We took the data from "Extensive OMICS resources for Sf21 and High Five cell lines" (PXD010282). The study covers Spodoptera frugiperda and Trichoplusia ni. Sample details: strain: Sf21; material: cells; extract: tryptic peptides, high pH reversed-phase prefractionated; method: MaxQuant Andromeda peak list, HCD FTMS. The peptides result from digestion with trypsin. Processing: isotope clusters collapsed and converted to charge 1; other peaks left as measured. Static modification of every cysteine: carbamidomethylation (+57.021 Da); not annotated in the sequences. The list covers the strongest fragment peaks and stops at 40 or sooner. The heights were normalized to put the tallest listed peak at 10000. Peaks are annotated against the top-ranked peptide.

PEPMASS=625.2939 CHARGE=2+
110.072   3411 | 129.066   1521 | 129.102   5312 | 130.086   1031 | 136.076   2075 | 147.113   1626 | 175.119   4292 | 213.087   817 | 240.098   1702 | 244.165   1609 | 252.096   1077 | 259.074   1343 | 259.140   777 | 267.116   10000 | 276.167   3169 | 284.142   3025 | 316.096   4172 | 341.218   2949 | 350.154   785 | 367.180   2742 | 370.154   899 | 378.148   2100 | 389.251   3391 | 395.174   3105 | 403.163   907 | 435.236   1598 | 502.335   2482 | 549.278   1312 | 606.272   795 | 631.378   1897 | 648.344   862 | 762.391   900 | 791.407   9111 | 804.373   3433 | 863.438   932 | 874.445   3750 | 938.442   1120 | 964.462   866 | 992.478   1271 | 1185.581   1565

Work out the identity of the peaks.
136.076 imm. Y | 175.119 y1 | 240.098 b2-H2O | 435.236 y3 | 549.278 y4 | 648.344 y5 | 762.391 y6 | 863.438 y7 | 992.478 y8

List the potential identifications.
{"EQETNVNPYR": "very strong"}

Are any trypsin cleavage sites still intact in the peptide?
No missed sites.

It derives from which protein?
RNA helicase (SFRICE_031634, A0A2H1WIX0, Spodoptera frugiperda), residues 558 to 567 (not unique: other genes encoding it, 1).